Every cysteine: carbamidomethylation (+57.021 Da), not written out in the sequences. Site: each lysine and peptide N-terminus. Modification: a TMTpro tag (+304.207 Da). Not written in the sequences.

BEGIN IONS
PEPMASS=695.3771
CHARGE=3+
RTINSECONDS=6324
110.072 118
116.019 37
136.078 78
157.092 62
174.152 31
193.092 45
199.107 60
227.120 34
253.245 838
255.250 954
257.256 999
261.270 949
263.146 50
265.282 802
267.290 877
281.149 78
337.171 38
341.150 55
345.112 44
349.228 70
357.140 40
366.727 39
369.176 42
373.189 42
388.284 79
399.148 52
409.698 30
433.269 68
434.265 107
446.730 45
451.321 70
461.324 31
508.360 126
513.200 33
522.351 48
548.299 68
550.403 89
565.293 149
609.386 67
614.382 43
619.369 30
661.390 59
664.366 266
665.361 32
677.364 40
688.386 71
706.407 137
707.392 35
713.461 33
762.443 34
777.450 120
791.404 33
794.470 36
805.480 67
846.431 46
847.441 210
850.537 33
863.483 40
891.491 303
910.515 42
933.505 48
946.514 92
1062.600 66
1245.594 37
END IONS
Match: EMVLNPEGDVSSAK
Confidence: 0.90
Calculated mass: 2083.1117 Da
Matched intensity: 12%
Backbone bonds with an ion: 9 of 13
Peaks accounted for:
- 434.265: b1
- 451.321: y1
- 522.351: y2
- 565.293: b2
- 609.386: y3
- 664.366: b3
- 777.450: b4
- 891.491: b5
- 910.515: y6

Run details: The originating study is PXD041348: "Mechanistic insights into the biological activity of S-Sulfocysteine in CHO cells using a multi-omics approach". Taxonomy: Cricetulus griseus. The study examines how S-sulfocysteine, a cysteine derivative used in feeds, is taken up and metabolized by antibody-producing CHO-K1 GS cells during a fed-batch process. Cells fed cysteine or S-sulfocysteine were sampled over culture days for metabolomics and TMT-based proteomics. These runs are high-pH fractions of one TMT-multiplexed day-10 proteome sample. Sample conditions: run type: fraction series; strain: CHO-K1 GS; material: cells; extract: tryptic peptides, high pH reversed-phase fraction; fraction: fraction 2. Protease: trypsin. Data were collected on timsTOF Pro.